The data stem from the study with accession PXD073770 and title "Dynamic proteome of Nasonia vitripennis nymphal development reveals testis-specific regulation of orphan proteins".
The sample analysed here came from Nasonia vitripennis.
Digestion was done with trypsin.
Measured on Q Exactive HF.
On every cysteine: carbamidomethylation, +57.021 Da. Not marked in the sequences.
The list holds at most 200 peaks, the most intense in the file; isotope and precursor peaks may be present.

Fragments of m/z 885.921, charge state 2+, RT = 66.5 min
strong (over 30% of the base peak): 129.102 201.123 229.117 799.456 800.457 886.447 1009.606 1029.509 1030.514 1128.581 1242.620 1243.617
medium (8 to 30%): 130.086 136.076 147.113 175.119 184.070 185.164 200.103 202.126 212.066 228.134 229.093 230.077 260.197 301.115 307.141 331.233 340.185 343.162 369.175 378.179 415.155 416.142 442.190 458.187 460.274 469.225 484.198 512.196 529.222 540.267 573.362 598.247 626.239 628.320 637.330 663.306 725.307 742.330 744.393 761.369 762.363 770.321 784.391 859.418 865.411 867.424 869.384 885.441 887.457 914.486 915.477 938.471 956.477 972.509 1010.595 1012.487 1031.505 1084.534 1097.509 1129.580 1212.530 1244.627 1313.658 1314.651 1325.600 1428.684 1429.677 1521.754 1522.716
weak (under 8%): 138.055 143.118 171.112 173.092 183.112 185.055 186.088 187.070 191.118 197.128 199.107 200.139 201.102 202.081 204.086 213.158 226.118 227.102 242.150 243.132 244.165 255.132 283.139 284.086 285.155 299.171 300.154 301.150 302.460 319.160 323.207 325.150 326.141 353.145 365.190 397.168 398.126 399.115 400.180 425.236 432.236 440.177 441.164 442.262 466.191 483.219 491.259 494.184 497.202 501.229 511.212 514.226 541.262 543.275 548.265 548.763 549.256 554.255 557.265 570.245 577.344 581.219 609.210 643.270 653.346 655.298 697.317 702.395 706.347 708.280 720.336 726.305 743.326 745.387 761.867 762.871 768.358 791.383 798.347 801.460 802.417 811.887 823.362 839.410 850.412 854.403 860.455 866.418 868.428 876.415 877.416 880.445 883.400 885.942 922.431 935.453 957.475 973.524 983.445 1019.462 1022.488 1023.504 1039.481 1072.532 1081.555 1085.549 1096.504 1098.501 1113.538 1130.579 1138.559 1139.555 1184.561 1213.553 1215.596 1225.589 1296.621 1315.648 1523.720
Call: DLNDANVDDPELEAIK, probability 0.99
Elemental formula: C74H119N19O31
Calculated mass: 1769.8319 Da
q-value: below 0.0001
Measured neutral mass: 1769.827 Da
Order not shown by the fragments: D1-L2
Fragment matches: y1-H2O 129.10, y1-NH3 130.09, y1 147.11, AN internal 186.09, DA internal 187.07, PE-CO internal 199.11, LN-CO internal 200.14, a2 201.12, ND-CO internal 202.08, a2+i 202.13, PE internal 227.10, LN internal 228.13, b2 229.12, ND internal 230.08, EL internal 243.13, y2 260.20, ANV internal 285.16, NDA internal 301.12, b3-H2O 325.15, y3 331.23, PEL internal 340.19, b3 343.16, DANV internal 400.18, NDAN internal 415.16, b4-H2O 440.18, b4-NH3 441.16, y4-H2O 442.26, b4 458.19, y4 460.27, PELE internal 469.23, a5 501.23, b5-H2O 511.21, b5-NH3 512.20, b5 529.22, PELEA internal 540.27, y5 573.36, b6-NH3 626.24, b6 643.27, PELEAI internal 653.35, y6 702.40, b7-NH3 725.31, b7-NH3+i 726.31, b7 742.33, y7 799.46, y7+i 800.46, y7+2i 801.46, p-NH3^2 877.42, y8 914.49, y9-NH3 1012.49, y9 1029.51, y9+i 1030.51, y10 1128.58, y10+i 1129.58, y10+2i 1130.58, y11-NH3 1225.59, y11 1242.62, y11+i 1243.62, y11+2i 1244.63, y12-NH3 1296.62, y12 1313.66, y12+i 1314.65, y12+2i 1315.65, y13 1428.68, y13+i 1429.68